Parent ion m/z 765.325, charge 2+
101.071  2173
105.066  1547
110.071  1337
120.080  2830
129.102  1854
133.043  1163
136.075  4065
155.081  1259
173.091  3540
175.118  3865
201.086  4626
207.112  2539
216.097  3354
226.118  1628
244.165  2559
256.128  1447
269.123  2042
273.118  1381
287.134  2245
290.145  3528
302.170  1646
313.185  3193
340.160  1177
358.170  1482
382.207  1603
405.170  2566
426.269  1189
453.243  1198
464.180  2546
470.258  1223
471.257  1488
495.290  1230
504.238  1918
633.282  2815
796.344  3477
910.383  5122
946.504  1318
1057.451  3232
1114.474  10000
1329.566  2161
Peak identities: 175.118: y1+ +R, 290.145: y2+ +D, 405.170: y3+ +D, 504.238: y4+ +V, 633.282: y5+ +E, 796.344: y6+ +Y, 910.383: y7+ +N, 1057.451: y8+ +F, 1114.474: y9+ +G, 1329.566: y11+ +SQ, 201.086: b2+ +AE, 273.118: y2-NH3+, 173.091: a2+, 216.097: internal SQ, 101.071: imm Q, 120.080: imm F, 136.075: imm Y
Putative IDs:
#1 AESQGFNYEVDDR (confidence 0.99)
Molecular formula: C64H92N18O26
Calculated mass: 1528.6430 Da
Bonds covered: 10 of 12
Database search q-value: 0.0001
From protein: NADH dehydrogenase [ubiquinone] iron-sulfur protein 4, mitochondrial (LOC116296806, A0A6P8I6V3)
Residues: 132-144
Specificity: one end was not made by the enzyme

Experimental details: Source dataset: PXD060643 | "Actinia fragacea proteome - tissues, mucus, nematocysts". The biological source of the sample is Actinia fragacea. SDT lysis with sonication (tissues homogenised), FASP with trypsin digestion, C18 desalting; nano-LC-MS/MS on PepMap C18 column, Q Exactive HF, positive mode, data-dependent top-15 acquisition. The sample: extract: SDT buffer protein extract, trypsin digest. The protease here was trypsin. Which instrument and fragmentation? Q Exactive HF and HCD.